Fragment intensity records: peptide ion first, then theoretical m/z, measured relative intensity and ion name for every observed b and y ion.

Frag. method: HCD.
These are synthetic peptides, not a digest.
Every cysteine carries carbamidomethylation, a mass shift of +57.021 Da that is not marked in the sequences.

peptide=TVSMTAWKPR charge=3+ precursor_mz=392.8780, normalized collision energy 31
[175.119,9] "y1";[201.123,18] "b2";[272.172,38] "y2";[293.677,11] "y4(2+)";[329.195,11] "y5(2+)";[379.719,39] "y6(2+)";[400.267,33] "y3";[445.239,11] "y7(2+)"
[488.755,39] "y8(2+)";[538.289,4] "y9(2+)";[586.346,73] "y4";[657.383,60] "y5";[758.431,100] "y6";[889.471,6] "y7";[976.503,3] "y8"

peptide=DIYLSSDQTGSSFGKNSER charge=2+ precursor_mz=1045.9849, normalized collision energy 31
[175.119,15] "y1";[229.118,47] "b2";[304.162,4] "y2";[391.194,12] "y3";[392.182,100] "b3";[505.237,26] "y4";[585.281,3] "y11(2+)";[592.298,9] "b5"
[633.331,7] "y5";[649.310,9] "y12(2+)";[690.353,24] "y6";[706.824,7] "y13(2+)";[750.340,20] "y14(2+)";[793.856,48] "y15(2+)";[794.357,6] "b7";[837.421,15] "y7"
[850.398,47] "y16(2+)";[850.892,3] "b16(2+)";[924.453,20] "y8";[931.929,60] "y17(2+)";[988.471,14] "y18(2+)";[1011.485,15] "y9";[1023.463,5] "b9";[1068.507,54] "y10"
[1169.555,50] "y11";[1297.613,41] "y12";[1412.640,28] "y13";[1499.672,46] "y14";[1586.704,86] "y15";[1699.788,20] "y16";[1700.776,3] "b16";[1862.852,3] "y17"

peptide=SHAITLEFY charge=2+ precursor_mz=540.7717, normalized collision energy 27
[182.081,95] "y1";[225.098,4] "b2";[296.135,10] "b3";[329.150,70] "y2";[376.701,4] "b7(2+)";[409.219,14] "b4";[510.267,14] "b5";[623.351,20] "b6"
[752.394,100] "b7";[899.462,35] "b8"